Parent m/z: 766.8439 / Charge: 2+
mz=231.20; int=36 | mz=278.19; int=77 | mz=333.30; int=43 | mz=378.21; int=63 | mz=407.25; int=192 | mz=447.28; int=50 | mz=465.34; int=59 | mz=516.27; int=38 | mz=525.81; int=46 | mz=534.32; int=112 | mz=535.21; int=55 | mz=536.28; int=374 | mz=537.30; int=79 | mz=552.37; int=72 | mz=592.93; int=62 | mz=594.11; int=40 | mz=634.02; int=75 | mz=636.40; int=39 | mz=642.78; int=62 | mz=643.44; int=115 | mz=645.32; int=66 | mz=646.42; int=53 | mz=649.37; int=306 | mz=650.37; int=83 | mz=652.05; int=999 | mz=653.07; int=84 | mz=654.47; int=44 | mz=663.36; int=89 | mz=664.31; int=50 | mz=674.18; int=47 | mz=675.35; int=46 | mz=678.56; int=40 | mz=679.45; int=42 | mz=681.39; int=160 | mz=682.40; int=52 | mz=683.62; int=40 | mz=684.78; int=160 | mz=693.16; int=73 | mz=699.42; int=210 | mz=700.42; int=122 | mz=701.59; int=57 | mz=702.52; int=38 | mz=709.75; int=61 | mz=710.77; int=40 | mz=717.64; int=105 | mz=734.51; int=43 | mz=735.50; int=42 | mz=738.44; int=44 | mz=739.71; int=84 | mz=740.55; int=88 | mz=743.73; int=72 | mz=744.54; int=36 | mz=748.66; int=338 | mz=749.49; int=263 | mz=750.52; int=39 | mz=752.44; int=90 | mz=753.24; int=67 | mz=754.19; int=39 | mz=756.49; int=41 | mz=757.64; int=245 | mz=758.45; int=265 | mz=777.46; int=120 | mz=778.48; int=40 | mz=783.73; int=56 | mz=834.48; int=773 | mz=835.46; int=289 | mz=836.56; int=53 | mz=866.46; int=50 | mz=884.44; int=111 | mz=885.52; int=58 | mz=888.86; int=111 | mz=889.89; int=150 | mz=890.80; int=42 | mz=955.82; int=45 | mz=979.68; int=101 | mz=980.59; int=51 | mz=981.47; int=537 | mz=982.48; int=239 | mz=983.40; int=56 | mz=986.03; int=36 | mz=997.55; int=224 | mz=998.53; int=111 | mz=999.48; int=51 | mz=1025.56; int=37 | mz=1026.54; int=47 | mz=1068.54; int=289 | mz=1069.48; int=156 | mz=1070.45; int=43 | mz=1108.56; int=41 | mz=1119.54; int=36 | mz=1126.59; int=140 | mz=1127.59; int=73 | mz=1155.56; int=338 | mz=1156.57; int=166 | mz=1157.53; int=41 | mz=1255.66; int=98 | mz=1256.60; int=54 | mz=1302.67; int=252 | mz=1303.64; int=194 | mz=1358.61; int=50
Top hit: VMFSSFGQIEECR (confidence 99%)
Molecular formula: C66H101N17O21S2
Mass error: -4.4 ppm
Bonds covered: 12 of 12
Protein match: CUGBP Elav-like family member 1 (CELF1, Q92879)
Measured neutral mass: 1531.673 Da
Order not fixed by the main ion series: none
Peak assignments: 652.05 y11++ | 834.48 y7 | 981.47 y8 | 536.28 y4 | 1155.56 y10 | 649.37 y5 | 835.46 y7 13C | 1068.54 y9 | 1302.67 y11 | 982.48 y8 13C | 997.55 b9 | 699.42 b6 | 1303.64 y11 13C | 407.25 y3 | 1156.57 y10 13C | 681.39 b6-H2O | 1069.48 y9 13C | 1126.59 b10 | 700.42 b6 13C | 777.46 y6 | 534.32 b5-H2O | 884.44 b8 | 998.53 b9 13C | 717.64 y12++ | 1255.66 b11 | 650.37 y5 13C | 537.30 y4 13C | 278.19 y2 | 1127.59 b10 13C | 552.37 b5 | 378.21 b3 | 465.34 b4 | 885.52 b8 13C | 1256.60 b11 13C | 682.40 b6-H2O 13C | 866.46 b8-H2O | 447.28 b4-H2O | 1358.61 b12 | 738.44 b7-H2O | 756.49 b7 | 1108.56 b10-H2O | 778.48 y6 13C | 231.20 b2

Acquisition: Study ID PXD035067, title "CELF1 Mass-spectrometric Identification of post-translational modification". The sample was sourced from Homo sapiens. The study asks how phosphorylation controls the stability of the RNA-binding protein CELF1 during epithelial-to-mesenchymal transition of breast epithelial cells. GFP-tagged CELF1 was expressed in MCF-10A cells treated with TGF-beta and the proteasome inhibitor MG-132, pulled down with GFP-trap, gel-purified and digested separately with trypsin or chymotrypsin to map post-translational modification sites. Conditions of this sample: strain: MCF-10A; material: cells, GFP-CELF1 immunoprecipitate gel band; genotype: overexpression of GFP-tagged wild-type CELF1; extract: trypsin digest. Protease used: trypsin. Run on Orbitrap Fusion Lumos, fragmented with CID. Fragment m/z values are accurate only to about 0.5.